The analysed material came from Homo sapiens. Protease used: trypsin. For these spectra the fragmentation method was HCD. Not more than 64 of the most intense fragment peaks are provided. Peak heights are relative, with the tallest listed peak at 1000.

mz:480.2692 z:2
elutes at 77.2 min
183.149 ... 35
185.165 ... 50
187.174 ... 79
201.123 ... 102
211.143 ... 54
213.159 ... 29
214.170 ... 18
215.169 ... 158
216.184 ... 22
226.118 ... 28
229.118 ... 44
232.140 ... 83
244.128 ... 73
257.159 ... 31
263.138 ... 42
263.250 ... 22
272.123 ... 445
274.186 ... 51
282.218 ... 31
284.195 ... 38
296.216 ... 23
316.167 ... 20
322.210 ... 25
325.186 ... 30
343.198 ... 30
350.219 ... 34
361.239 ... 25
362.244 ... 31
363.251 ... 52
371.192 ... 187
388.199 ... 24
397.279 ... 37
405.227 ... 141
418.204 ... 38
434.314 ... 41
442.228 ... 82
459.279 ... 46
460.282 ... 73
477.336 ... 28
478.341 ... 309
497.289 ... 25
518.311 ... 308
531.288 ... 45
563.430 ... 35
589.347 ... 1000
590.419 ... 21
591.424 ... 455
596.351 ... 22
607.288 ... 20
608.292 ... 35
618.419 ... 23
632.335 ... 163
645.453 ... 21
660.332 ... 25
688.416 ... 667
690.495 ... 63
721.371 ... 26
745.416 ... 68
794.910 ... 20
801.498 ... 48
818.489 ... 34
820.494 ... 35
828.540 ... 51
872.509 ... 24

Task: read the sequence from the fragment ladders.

The uncharged mass of the precursor at m/z 480.2692 (2+) is 958.524 Da.

The y series is read from the C-terminus and starts from water plus a proton (19.018):
y2 274.186: +255.168 = maybe R + V; order not shown
y3 405.227: +131.041 = M
y4 518.311: +113.084 = L/I
y5 589.347: +71.036 = A
y6 688.416: +99.069 = V
y7 801.498: +113.082 = L/I
Final y -> MH+: 158.03 = D with the terminal +43.01

The b-ion series, read from the N-terminus, with a start of 1.007 (one proton):
b2 272.123: +271.116 = maybe D + R; order not shown
b3 371.192: +99.069 = V
b4 442.228: +71.036 = A

Sequence with mass gaps: [+43.0058]-DLVALM[255.168]. L stands for leucine or isoleucine, which have the same mass.

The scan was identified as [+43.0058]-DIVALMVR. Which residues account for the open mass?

- VR: calculated 255.170, observed 255.168
Calculated mass 958.527 Da; observed 958.524 Da.

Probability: 0.99
Labelled peaks: internal IV-CO 185.165 | internal IV 213.159 | a2+ 244.128 | y2-NH3+ 257.159 | b2+ 272.123 | y2+ 274.186 | internal IVA 284.195 | internal ALM 316.167 | a3+ 343.198 | b3+ 371.192 | y3-NH3+ 388.199 | internal IVAL 397.279 | y3+ 405.227 | b4+ 442.228 | y4+ 518.311 | y5+ 589.347 | y6+ 688.416 | y7+ 801.498